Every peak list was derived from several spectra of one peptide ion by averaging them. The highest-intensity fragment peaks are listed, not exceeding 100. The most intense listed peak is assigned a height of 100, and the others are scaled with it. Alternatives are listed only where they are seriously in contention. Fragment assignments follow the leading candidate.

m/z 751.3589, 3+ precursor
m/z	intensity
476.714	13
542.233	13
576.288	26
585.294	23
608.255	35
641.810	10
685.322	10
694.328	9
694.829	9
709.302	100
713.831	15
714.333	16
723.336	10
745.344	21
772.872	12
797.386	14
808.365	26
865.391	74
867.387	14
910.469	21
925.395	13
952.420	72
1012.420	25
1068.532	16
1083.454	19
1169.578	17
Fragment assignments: 608.255 y4, 709.302 y5 +T, 808.365 y6 +V, 865.391 y7 +G, 952.420 y8 +S, 476.714 y8++, 1083.454 y9 +M, 542.233 y9++, 797.386 b7, 910.469 b8 +I, 1068.532 b10 +SA, 1169.578 b11 +T, 585.294 b11++, 694.328 b13++ +MS, 576.288 b11-H2O++, 641.810 b12-H2O++, 685.322 b13-H2O++, 713.831 b14-H2O++, 745.344 p-H2O+++, 694.829 b13++ iso1, 714.333 b14-H2O++ iso1
Peptide candidates:
  FGDLNHLISATMSGVTC(cam)C(cam)LR [0.90]
Molecular formula: C94H154N28O30S3 | Share of listed intensity explained: 88% | Stretches of unproven order: F1-L7, S9-A10, C17-R20

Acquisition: Derived from Zea mays. Peptides were fragmented with CID.